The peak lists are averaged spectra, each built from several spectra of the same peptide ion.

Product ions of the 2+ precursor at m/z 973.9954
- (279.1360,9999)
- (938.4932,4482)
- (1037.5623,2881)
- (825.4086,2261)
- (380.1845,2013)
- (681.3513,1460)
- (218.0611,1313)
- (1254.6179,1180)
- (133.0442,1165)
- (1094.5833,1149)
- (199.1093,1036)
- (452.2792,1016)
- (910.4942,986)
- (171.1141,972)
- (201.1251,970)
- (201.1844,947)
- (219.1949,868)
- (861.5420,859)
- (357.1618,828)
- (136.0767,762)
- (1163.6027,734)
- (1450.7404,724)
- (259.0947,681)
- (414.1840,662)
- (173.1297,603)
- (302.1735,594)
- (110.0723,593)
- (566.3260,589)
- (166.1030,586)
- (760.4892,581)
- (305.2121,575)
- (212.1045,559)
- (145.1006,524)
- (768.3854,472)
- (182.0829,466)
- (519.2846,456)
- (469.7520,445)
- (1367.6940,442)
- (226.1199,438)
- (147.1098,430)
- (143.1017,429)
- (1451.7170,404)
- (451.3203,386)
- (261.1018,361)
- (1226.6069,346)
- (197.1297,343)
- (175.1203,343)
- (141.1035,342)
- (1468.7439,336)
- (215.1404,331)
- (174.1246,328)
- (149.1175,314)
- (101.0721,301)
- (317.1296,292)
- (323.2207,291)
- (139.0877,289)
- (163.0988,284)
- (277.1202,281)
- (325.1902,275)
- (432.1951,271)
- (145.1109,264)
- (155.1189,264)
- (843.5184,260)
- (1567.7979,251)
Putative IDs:
* (itraq8)-FNDSGIVGC(cam)LTVTPY [0.99]
Elemental formula: C80[13C]7H135N20[15N]O27S; Calculated mass: 1945.9762 Da; Intensity explained: 73%; Protein: 4-hydroxy-tetrahydrodipicolinate synthase (dapA, P0A6L2); Protein positions: 92-106; Residues the ladder does not order: none
Peak labels:
- (279.1360,9999) y2+
- (938.4932,4482) b6+
- (1037.5623,2881) b7+
- (825.4086,2261) b5+
- (380.1845,2013) y3+
- (681.3513,1460) b3+
- (218.0611,1313) int(GC(cam))
- (1254.6179,1180) b9+
- (133.0442,1165) immonium C(cam)
- (1094.5833,1149) b8+
- (199.1093,1036) int(TP)
- (452.2792,1016) b1+
- (910.4942,986) a6+
- (171.1141,972) int(GI)
- (201.1251,970) int(TV)
- (201.1844,947) unassigned
- (219.1949,868) unassigned
- (861.5420,859) unassigned
- (357.1618,828) unassigned
- (136.0767,762) immonium Y
- (1163.6027,734) unassigned
- (1450.7404,724) b11-H2O+
- (259.0947,681) unassigned
- (414.1840,662) unassigned
- (173.1297,603) int(TV-CO)
- (302.1735,594) int(TVT)
- (110.0723,593) unassigned
- (566.3260,589) b2+
- (166.1030,586) unassigned
- (760.4892,581) unassigned
- (305.2121,575) cleaved tag
- (212.1045,559) unassigned
- (145.1006,524) unassigned
- (768.3854,472) b4+
- (182.0829,466) y1+
- (519.2846,456) unassigned
- (469.7520,445) unassigned
- (1367.6940,442) b10+
- (226.1199,438) unassigned
- (147.1098,430) unassigned
- (143.1017,429) unassigned
- (1451.7170,404) b11-NH3+
- (451.3203,386) unassigned
- (261.1018,361) unassigned
- (1226.6069,346) a9+
- (197.1297,343) int(LT-H2O)
- (175.1203,343) unassigned
- (141.1035,342) unassigned
- (1468.7439,336) b11+
- (215.1404,331) int(LT)
- (174.1246,328) unassigned
- (149.1175,314) unassigned
- (101.0721,301) unassigned
- (317.1296,292) int(VGC(cam))
- (323.2207,291) unassigned
- (139.0877,289) unassigned
- (163.0988,284) unassigned
- (277.1202,281) unassigned
- (325.1902,275) unassigned
- (432.1951,271) int(GC(cam)LT)
- (145.1109,264) unassigned
- (155.1189,264) unassigned
- (843.5184,260) unassigned
- (1567.7979,251) b12+

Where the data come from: This one is from Escherichia coli. The fragments were produced by HCD.